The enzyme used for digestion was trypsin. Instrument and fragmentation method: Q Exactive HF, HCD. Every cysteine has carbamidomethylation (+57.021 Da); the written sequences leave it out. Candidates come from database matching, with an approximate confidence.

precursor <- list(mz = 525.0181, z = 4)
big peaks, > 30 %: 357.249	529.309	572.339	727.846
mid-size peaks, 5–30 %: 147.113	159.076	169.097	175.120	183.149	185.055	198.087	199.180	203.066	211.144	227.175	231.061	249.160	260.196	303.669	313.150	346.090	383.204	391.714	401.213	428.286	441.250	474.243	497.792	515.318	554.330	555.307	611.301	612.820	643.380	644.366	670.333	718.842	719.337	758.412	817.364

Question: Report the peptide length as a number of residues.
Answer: Length: 19 residues.

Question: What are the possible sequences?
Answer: RRKPEDVLDDDDAGSAPLK
Chance of being right: 99%
Not ruled out: none

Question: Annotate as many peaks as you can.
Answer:
147.113 → y1
260.196 → y2
357.249 → y3
428.286 → y4
515.318 → y5
572.339 → y6
643.380 → y7
391.714 → b6^2+
441.250 → b7^2+
497.792 → b8^2+
555.307 → b9^2+
612.820 → b10^2+
670.333 → b11^2+
727.846 → b12^2+
249.160 → y5-H2O^2+
554.330 → y6-H2O
383.204 → b6-NH3^2+
718.842 → b12-H2O^2+
719.337 → b12-NH3^2+
159.076 → internal SA
169.097 → internal AP
183.149 → internal PL-CO
203.066 → internal DD-CO
211.144 → internal PL
231.061 → internal DD
313.150 → internal GSAP
346.090 → internal DDD

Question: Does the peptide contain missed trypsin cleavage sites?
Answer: Cleavage was missed after R1 and R2, for a total of 2.

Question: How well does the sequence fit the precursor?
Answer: Referenced to the computed m/z of 525.0197, the error is -3.1 ppm.

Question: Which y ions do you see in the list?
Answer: y1, y2, y3, y4, y5, y6 and y7.

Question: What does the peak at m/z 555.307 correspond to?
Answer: The peak at m/z 555.307 is the ion b9^2+, which here means the first 9 residues (RRKPEDVLD), charge 2+.